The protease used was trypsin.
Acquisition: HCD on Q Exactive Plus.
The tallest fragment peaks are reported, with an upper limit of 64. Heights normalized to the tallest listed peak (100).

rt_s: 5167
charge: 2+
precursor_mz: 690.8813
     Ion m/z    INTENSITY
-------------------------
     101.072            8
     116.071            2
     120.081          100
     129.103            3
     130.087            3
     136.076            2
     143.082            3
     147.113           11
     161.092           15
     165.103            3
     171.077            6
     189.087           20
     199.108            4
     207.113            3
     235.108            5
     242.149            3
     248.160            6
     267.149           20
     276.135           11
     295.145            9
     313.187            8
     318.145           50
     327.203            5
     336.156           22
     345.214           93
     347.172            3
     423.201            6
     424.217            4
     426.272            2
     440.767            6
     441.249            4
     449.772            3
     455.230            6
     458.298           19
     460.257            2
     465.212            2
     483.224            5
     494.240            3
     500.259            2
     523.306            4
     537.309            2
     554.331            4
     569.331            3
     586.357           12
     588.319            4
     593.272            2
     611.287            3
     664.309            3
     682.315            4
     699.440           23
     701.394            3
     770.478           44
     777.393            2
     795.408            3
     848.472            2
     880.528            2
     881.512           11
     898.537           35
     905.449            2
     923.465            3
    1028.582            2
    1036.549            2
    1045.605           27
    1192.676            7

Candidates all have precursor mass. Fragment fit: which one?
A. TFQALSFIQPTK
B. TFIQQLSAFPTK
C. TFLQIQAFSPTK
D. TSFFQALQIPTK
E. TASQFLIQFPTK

Candidate D, TSFFQALQIPTK.

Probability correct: 0.99
Annotated peaks: 120.081 (immonium F), 345.214 (y3), 318.145 (b3-H2O), 770.478 (y7), 898.537 (y8), 1045.605 (y9), 699.440 (y6), 336.156 (b3), 189.087 (b2), 267.149 (internal FF-CO), 458.298 (y4), 161.092 (a2), 586.357 (y5), 276.135 (internal FQ), 881.512 (y8-NH3), 147.113 (y1), 295.145 (internal FF), 101.072 (immonium Q), 313.187 (internal QAL), 1192.676 (y10), 248.160 (y2), 455.230 (a4), 423.201 (internal FFQ), 440.767 (y8-H2O++), 171.077 (b2-H2O), 483.224 (b4), 327.203 (y3-H2O), 235.108 (internal SF), 199.108 (internal PT), 441.249 (internal QALQ), 523.306 (y9++), 682.315 (b6), 569.331 (y5-NH3), 129.103 (y1-H2O), 347.172 (internal FQA), 207.113 (internal SF-CO), 923.465 (b8), 494.240 (internal FFQA), 611.287 (b5), 242.149 (internal LQ), 130.087 (y1-NH3), 449.772 (y8++), 664.309 (b6-H2O), 795.408 (b7), 426.272 (internal ALQI), 465.212 (b4-H2O), 1028.582 (y9-NH3), 1036.549 (b9), 777.393 (b7-H2O), 880.528 (y8-H2O), 593.272 (b5-H2O), 905.449 (b8-H2O), 460.257 (internal FQAL)